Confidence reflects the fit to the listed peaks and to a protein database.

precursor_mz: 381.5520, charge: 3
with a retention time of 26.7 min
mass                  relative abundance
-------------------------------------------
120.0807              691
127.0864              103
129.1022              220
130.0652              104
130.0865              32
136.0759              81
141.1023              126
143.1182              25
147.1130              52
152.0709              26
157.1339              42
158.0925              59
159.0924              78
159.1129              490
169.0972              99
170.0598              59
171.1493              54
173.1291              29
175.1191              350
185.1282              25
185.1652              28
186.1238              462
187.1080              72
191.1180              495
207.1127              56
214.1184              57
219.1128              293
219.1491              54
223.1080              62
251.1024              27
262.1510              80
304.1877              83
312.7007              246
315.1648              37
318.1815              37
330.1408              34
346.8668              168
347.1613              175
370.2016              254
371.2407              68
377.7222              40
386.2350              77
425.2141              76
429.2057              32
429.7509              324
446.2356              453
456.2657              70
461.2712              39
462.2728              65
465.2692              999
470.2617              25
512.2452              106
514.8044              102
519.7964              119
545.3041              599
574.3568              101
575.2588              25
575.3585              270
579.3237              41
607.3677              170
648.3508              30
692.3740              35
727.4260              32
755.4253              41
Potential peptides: {"NVASFPRPVR": "firm, 99%"}
Chemical formula: C51H83N17O13
Calculated monoisotopic mass: 1141.6356 Da
Error: -1.3 ppm
Intensity explained: 40%
Bonds covered: 7 of 9
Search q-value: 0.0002
Order not fixed by the main ion series: P6-R7, P8-V9
Ions assigned: 120.0807 -> imm. F, 158.0925 -> y1-NH3, 175.1191 -> y1, 186.1238 -> y3^2, 214.1184 -> b2, 304.1877 -> y5-NH3^2, 312.7007 -> y5^2, 371.2407 -> y3, 377.7222 -> y6-NH3^2, 386.2350 -> y6^2, 429.7509 -> y7^2, 456.2657 -> y8-H2O^2, 465.2692 -> y8^2, 514.8044 -> y9^2, 607.3677 -> y5-NH3
Likely co-fragmented peptide: AFVVGDR, charge 2, m/z 382.21; its peaks: 219.1128 -> b2, 318.1815 -> b3, 446.2356 -> y4, 545.3041 -> y5, 692.3740 -> y6

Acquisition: Conditions of this sample: organism: Metallosphaera javensis; material: whole cells; treatment: none (host monoculture). enzyme=trypsin. MS2 spectra: HCD, acquired on Orbitrap Exploris 480.